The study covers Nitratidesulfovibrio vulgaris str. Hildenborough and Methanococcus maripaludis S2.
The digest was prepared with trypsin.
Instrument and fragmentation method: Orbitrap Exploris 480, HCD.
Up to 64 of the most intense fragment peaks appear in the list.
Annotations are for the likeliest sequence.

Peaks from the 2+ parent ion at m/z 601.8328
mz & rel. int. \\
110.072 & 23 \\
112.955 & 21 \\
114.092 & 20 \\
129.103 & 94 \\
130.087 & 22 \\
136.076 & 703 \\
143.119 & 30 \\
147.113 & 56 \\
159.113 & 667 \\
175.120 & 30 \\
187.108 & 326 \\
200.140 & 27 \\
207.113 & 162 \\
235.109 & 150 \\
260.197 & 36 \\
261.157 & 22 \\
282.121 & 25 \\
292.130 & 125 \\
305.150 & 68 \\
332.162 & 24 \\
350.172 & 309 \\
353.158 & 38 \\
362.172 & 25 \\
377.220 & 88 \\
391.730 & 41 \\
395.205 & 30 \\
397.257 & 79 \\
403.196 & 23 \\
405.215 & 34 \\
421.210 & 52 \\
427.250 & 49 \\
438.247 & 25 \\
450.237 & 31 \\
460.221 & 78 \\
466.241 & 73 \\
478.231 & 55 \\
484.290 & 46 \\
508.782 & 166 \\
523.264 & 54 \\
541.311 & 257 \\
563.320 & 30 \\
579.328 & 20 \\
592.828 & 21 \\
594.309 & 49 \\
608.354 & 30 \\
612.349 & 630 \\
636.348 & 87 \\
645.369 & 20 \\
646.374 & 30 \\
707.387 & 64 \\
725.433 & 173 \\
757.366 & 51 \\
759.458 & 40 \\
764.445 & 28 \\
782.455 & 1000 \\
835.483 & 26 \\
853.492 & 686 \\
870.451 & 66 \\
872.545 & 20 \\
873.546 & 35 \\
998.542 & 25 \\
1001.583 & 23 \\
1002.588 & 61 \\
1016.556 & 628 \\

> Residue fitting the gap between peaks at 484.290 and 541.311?
Here the gap is 57.021, a match for glycine (G) with its residue mass of 57.021.

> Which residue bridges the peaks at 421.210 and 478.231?
The residue mass of glycine (G) is 57.021, which matches the gap of 57.021.

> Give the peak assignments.
147.113 -> y(1)+; 260.197 -> y(2)+; 397.257 -> y(3)+; 484.290 -> y(4)+; 541.311 -> y(5)+; 612.349 -> y(6)+; 725.433 -> y(7)+; 782.455 -> y(8)+; 391.730 -> y(8)++; 853.492 -> y(9)+; 427.250 -> y(9)++; 1016.556 -> y(10)+; 508.782 -> y(10)++; 187.108 -> b(2)+; 350.172 -> b(3)+; 421.210 -> b(4)+; 478.231 -> b(5)+; 129.103 -> y(1)-H2O+; 130.087 -> y(1)-NH3+; 764.445 -> y(8)-H2O+; 835.483 -> y(9)-H2O+; 998.542 -> y(10)-H2O+; 332.162 -> b(3)-H2O+; 403.196 -> b(4)-H2O+; 460.221 -> b(5)-H2O+; 159.113 -> a(2)+; 450.237 -> a(5)+; 592.828 -> precursor-H2O++; 207.113 -> int YA-CO; 235.109 -> int YA; 282.121 -> int GSH; 292.130 -> int YAG; 353.158 -> int AGSH; 395.205 -> int GSHI; 405.215 -> int YAGI; 110.072 -> imm(H); 136.076 -> imm(Y)

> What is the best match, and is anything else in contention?
1. SVYAGIAGSHIK	very strong

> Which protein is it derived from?
Cell division protein FtsA (ftsA, Q728V2, Nitratidesulfovibrio vulgaris), residues 74 to 85.

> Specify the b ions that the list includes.
b2, b3, b4 and b5.

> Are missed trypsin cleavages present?
The peptide contains none.

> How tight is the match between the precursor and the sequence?
The m/z calculates to 601.8300, so the error is +4.6 ppm.